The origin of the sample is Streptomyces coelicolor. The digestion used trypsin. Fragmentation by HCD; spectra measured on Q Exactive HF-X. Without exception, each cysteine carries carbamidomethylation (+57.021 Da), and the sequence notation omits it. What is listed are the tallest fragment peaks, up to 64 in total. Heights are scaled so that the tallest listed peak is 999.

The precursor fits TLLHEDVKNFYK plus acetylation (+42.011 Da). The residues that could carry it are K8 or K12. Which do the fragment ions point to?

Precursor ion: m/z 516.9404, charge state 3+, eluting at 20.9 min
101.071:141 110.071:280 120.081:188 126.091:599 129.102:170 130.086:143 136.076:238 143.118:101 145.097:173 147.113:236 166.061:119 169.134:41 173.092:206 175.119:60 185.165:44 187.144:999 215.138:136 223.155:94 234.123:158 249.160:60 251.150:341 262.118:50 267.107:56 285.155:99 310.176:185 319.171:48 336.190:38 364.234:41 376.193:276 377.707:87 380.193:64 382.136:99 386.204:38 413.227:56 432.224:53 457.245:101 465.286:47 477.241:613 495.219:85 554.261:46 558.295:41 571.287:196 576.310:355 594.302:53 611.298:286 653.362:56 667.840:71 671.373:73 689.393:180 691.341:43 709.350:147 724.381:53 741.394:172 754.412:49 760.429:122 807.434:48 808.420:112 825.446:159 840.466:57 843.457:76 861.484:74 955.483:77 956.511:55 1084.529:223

Localization to K8 is in line with y1 at 147.113, y2 at 310.176 and y4 at 571.287; localization to K12 is not. The modification is located at K8, i.e. TLLHEDVK[+42.0106]NFYK.

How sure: 0.99
Labelled peaks:
110.07: H immonium
120.08: F immonium
126.09: K(ac)-NH3 immonium
129.10: y1-H2O
130.09: y1-NH3
136.08: Y immonium
143.12: K(ac) immonium
147.11: y1
187.14: a2
215.14: b2
223.16: LH-CO internal
234.12: NF-CO internal
251.15: LH internal
262.12: NF internal
267.11: HE internal
285.16: K[+42.0106]N internal
310.18: y2
364.23: LLH internal
380.19: LHE internal
382.14: HED internal
432.22: K[+42.0106]NF internal
457.25: y3
465.29: b4
495.22: LHED internal
554.26: y4-NH3
571.29: y4
576.31: b5-H2O
611.30: y9++
667.84: y10++
691.34: b6-H2O
709.35: b6
724.38: y11++
741.39: y5
808.42: b7
840.47: y6
955.48: y7
1084.53: y8